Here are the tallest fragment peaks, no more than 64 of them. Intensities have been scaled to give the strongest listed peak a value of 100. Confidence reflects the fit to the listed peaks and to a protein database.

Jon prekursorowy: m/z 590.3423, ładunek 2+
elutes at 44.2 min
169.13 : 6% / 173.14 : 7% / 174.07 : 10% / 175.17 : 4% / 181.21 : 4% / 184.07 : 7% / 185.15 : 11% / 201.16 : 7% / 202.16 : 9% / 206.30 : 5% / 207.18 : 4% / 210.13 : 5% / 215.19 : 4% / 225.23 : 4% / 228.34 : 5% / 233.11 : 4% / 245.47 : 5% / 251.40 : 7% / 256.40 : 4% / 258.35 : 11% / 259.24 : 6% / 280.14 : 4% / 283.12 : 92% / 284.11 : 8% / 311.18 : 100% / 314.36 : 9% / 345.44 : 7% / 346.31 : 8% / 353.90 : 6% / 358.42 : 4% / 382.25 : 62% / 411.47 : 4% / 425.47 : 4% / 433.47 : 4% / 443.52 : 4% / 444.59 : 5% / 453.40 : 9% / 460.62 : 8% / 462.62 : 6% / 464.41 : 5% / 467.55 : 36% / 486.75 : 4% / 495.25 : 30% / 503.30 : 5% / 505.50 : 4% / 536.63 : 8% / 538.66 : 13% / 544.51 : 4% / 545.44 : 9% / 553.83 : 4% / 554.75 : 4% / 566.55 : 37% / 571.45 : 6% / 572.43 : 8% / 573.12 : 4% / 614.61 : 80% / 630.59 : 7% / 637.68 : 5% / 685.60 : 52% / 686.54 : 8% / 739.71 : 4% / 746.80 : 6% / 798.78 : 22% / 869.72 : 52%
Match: FYALAPVATVK 95%
Chemical formula: C58H90N12O14
Calculated mass: 1178.6699 Da
Share of listed intensity explained: 61%
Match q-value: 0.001
Protein's organism: Mus musculus
Ions assigned: b(2) 311.18 | a(2) 283.12 | y(6) 614.61 | b(3) 382.25 | y(9) 869.72 | y(7) 685.60 | b(5) 566.55 | b(4) 495.25 | y(8) 798.78 | y(7) iso1 686.54 | y(2)-H2O 228.34

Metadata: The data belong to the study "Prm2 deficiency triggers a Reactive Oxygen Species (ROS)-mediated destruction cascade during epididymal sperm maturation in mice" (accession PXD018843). Sample species: Mus musculus. Protease used: trypsin. Run on LTQ Orbitrap Elite, fragmented with CID. MS2 resolution: low (0.5 m/z tolerance).